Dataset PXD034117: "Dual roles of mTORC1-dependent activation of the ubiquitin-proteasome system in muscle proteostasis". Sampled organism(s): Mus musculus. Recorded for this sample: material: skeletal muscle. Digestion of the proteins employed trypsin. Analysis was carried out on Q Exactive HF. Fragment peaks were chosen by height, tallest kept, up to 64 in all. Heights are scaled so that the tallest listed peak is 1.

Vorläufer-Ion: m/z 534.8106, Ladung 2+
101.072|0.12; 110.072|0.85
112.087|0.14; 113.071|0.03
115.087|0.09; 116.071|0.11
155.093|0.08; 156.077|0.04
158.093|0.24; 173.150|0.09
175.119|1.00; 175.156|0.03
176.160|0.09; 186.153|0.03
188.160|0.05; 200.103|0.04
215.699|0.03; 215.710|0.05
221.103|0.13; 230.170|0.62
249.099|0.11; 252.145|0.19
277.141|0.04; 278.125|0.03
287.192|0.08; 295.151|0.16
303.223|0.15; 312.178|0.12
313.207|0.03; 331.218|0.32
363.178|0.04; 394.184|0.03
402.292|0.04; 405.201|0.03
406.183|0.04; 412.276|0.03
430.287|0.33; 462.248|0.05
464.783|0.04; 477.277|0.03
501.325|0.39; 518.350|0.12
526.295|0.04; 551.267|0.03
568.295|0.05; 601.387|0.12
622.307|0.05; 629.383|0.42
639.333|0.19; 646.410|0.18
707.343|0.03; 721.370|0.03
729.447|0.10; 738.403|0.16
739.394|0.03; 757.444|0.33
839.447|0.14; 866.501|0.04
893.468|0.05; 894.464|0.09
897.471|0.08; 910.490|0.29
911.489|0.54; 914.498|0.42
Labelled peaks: 175.119 -> y1; 312.178 -> y2; 568.295 -> y4; 639.333 -> y5; 738.403 -> y6; 331.218 -> b1; 430.287 -> b2; 501.325 -> b3; 629.383 -> b4; 757.444 -> b5; 158.093 -> y1-NH3; 295.151 -> y2-NH3; 551.267 -> y4-NH3; 622.307 -> y5-NH3; 721.370 -> y6-NH3; 412.276 -> b2-H2O; 303.223 -> a1; 402.292 -> a2; 601.387 -> a4; 729.447 -> a5; 526.295 -> precursor-NH3(2+); 200.103 -> int(AQ); 394.184 -> int(QQH); 101.072 -> imm(Q); 110.072 -> imm(H); 112.087 -> imm(R-NH3); 230.170 -> tag ion
Putative peptide: [+229.1629]-TVAQQHR
Match confidence: 99%
Other contenders: none
Modified residues: a TMT 6/10/11-plex tag on the N-terminus; Elemental formula: C42[13C]4H78N15[15N]O13; Theoretical neutral mass: 1067.6039 Da; Mass error: +2.6 ppm; Backbone bonds with an ion: 6 of 6; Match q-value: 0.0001; Protein: EH domain-binding protein 1-like protein 1 (Ehbp1l1, Q99MS7); Measured neutral mass: 1067.607 Da